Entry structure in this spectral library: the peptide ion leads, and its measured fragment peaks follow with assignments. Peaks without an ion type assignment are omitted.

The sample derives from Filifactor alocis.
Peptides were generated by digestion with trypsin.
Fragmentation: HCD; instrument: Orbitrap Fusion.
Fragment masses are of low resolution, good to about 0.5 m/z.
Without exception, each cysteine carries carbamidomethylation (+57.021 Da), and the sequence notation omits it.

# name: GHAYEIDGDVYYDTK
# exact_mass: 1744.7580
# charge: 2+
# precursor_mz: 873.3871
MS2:
m=195.0 h=100 b2
m=248.0 h=30 b3-H2O or y2
m=266.0 h=72 b3
m=429.1 h=24 b4
m=526.2 h=16 y4
m=558.2 h=24 b5
m=643.3 h=18 a6
m=671.3 h=22 b6
m=689.3 h=26 y5
m=788.4 h=17 y6
m=960.4 h=37 y8
m=1057.3 h=21 b10
m=1058.3 h=18 b10 isotope
m=1075.4 h=33 y9
m=1317.6 h=29 y11
m=1480.5 h=38 y12
m=1551.6 h=39 y13
//
Chance of being right: 0.99